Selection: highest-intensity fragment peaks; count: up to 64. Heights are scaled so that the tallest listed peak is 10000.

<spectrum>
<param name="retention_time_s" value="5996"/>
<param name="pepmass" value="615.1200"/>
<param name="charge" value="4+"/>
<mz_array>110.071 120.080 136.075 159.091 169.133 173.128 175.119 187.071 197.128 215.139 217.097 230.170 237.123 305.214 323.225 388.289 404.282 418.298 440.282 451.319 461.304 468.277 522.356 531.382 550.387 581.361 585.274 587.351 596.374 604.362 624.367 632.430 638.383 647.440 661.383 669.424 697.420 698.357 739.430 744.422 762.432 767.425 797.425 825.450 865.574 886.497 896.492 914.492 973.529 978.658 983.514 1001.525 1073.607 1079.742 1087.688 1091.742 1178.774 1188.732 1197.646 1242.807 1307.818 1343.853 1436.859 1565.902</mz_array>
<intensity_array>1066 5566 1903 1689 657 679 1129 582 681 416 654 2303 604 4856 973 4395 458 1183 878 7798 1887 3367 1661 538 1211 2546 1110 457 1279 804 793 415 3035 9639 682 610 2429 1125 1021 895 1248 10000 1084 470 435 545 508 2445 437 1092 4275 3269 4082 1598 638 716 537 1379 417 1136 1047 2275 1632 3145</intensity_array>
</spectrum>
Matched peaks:
120.080  imm. F
136.075  imm. Y
169.133  int(PV-CO)
187.071  int(GE)
197.128  int(PV)
215.139  int(IT)
305.214  cleaved tag
440.282  a1+
451.319  y1+
468.277  b1+
550.387  y2+
581.361  b2+
596.374  int(YK[TMTpro])
638.383  b3+
647.440  y3+
697.420  int(TYK[TMTpro])
739.430  a4+
767.425  b4+
886.497  a5+
914.492  b5+
973.529  a6+
983.514  b6-H2O+
1001.525  b6+
1079.742  y4+
1197.646  b8-H2O+
1242.807  y5+
1343.853  y6+
Sequence: [TMTpro]-YLGEFSITYK[TMTpro]PVK[TMTpro] (confidence 0.99)
Modifications: a TMTpro tag on the N-terminus, a TMTpro tag on K10 and a TMTpro tag on K13
Chemical formula: C99[13C]21H188N18[15N]6O29
Monoisotopic mass: 2456.4501 Da
Precursor error: +0.3 ppm
Protein: Small ribosomal subunit protein uS19 (Rps15, P62843)
Taxon: Mus musculus
Measured neutral mass: 2456.451 Da
Termini: one end was not made by the enzyme
Order not fixed by the main ion series: none

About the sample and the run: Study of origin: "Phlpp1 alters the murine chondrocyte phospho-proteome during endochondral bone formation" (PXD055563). Sample origin: Mus musculus. Sample conditions: material: chondrocytes; extract: total protein (unenriched); fraction: 09. Proteins were subjected to digestion with trypsin. The experiment used Orbitrap Fusion Lumos as its mass spectrometer.